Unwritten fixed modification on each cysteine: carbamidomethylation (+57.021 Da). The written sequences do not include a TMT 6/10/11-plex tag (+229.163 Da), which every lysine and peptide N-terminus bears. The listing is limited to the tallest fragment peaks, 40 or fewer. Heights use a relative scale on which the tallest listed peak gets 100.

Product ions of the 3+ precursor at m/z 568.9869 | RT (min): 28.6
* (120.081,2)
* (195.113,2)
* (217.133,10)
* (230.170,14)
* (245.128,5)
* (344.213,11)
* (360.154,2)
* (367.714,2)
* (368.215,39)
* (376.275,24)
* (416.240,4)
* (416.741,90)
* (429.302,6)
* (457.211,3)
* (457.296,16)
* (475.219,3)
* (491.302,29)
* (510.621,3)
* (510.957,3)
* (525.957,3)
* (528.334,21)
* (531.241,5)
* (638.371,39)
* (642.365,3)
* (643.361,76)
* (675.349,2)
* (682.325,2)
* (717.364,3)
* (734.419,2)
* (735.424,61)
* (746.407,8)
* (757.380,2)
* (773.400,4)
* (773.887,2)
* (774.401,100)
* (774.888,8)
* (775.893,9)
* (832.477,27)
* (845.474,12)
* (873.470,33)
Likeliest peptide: NIAN(deam)MVPPFDK (0.99)
Chemical formula: C72[13C]8H127N15[15N]2O21S
Bond coverage: 10 of 10
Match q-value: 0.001
Order not fixed by the main ion series: none
Ion assignments:
* (120.081,2) (immonium F)
* (195.113,2) (PP internal)
* (217.133,10) (PF-CO internal)
* (230.170,14) (tag ion)
* (245.128,5) (PF internal)
* (344.213,11) (b_1)
* (360.154,2) (PFD internal)
* (367.714,2) (none)
* (368.215,39) (y_4^2+)
* (376.275,24) (y_1)
* (416.240,4) (none)
* (416.741,90) (y_5^2+)
* (429.302,6) (a_2)
* (457.211,3) (PPFD internal)
* (457.296,16) (b_2)
* (475.219,3) (none)
* (491.302,29) (y_2)
* (510.621,3) (none)
* (510.957,3) (none)
* (525.957,3) (none)
* (528.334,21) (b_3)
* (531.241,5) (none)
* (638.371,39) (y_3)
* (642.365,3) (none)
* (643.361,76) (b_4)
* (675.349,2) (none)
* (682.325,2) (none)
* (717.364,3) (none)
* (734.419,2) (none)
* (735.424,61) (y_4)
* (746.407,8) (a_5)
* (757.380,2) (b_5-NH3)
* (773.400,4) (none)
* (773.887,2) (none)
* (774.401,100) (b_5)
* (774.888,8) (none)
* (775.893,9) (none)
* (832.477,27) (y_5)
* (845.474,12) (a_6)
* (873.470,33) (b_6)

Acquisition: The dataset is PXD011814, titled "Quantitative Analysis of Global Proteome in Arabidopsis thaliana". The sample is from Arabidopsis thaliana. Sample conditions: material: seedling. Enzyme: trypsin. Data were collected with HCD fragmentation on Q Exactive.